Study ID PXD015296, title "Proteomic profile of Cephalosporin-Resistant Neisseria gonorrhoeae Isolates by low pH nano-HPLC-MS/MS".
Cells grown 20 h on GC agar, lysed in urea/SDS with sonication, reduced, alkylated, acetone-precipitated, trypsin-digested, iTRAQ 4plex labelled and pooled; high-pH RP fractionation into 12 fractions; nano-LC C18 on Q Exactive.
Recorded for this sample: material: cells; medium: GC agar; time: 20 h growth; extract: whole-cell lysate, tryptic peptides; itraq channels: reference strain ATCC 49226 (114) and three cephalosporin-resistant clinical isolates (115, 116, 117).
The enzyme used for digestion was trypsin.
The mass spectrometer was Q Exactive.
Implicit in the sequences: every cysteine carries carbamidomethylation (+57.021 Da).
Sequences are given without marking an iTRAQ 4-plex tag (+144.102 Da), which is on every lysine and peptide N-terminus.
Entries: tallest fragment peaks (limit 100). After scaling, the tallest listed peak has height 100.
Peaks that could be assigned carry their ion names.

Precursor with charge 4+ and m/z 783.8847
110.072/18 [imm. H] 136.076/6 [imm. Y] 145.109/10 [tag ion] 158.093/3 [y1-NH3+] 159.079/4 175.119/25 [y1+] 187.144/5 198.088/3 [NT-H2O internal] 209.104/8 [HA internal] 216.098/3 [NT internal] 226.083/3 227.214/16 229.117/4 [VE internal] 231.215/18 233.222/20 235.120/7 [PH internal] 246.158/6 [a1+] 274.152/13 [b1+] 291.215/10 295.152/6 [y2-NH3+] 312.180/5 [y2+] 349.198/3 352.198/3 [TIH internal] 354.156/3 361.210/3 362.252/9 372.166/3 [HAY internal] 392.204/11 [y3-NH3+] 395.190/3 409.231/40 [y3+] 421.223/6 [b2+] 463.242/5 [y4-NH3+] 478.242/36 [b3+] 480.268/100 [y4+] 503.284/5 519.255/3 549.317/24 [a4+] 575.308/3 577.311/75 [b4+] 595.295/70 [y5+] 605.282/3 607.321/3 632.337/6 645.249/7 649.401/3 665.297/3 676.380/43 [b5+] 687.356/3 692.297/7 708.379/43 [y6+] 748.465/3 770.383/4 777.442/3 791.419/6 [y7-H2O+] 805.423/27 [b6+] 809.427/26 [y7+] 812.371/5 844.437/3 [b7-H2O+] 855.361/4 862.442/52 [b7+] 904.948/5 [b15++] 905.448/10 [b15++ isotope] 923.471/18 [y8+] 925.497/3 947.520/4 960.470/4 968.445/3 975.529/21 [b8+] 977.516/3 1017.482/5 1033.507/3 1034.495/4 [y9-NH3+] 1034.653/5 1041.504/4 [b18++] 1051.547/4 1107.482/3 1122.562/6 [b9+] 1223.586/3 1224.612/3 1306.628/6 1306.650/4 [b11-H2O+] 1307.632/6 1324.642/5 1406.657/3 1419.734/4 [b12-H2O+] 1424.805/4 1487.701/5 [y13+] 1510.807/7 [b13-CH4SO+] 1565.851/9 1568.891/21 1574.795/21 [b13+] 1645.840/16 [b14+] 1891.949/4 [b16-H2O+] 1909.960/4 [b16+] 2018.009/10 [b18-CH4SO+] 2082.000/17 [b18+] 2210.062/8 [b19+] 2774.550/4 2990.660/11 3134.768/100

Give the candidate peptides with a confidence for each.
EFGVVEGLM(ox)TTIHAYTGDQNTLDAPHR [confident, 99%]

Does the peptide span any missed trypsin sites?
No missed cleavages.

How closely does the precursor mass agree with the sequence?
That is an error of -0.2 ppm, since the calculated m/z is 783.8849.

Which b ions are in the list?
b1, b2, b3, b4, b5, b6, b7, b8, b9, b13, b14, b15, b16, b18 and b19.

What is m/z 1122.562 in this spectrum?
The ion at m/z 1122.562 is b9+, corresponding to the first 9 residues (EFGVVEGLM), charge 1+.